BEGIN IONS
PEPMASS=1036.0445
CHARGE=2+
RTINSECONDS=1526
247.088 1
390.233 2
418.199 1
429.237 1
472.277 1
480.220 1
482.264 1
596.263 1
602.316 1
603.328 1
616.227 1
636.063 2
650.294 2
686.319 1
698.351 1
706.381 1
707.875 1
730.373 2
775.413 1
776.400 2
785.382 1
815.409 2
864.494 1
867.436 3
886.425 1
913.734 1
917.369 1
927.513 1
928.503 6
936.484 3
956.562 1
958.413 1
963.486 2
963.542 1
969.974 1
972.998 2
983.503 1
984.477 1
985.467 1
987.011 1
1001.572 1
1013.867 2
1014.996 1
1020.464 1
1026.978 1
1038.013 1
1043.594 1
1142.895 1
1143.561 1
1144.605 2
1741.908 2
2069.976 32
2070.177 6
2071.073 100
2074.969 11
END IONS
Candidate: VTEGLTDVILYHQPDDKK [0.90]
Mods: none; Chemical formula: C92H147N23O31; Precursor error: +5.4 ppm; Explained intensity: 54%; Residues whose order the peaks leave open: V1-E3, G4-V8, L10-Y11, P14-D15, D16-K18
What each peak is: 2071.07 is prec, 928.50 is b9, 867.44 is y7, 1741.91 is y15, 730.37 is y6, 815.41 is b8, 390.23 is y3, 482.26 is b5-H2O, 775.41 is b14-NH3²⁺, 602.32 is y5, 1143.56 is y9

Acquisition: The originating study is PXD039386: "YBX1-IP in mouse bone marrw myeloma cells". The biological source of the sample is Mus musculus. Recorded for this sample: material: bone marrow myeloma cells; treatment: immunoprecipitation with anti-YBX1 antibody; extract: YBX1 immunoprecipitate, in-gel trypsin digest. Digestion: trypsin. Acquisition details: instrument Q Exactive HF, fragmentation CID.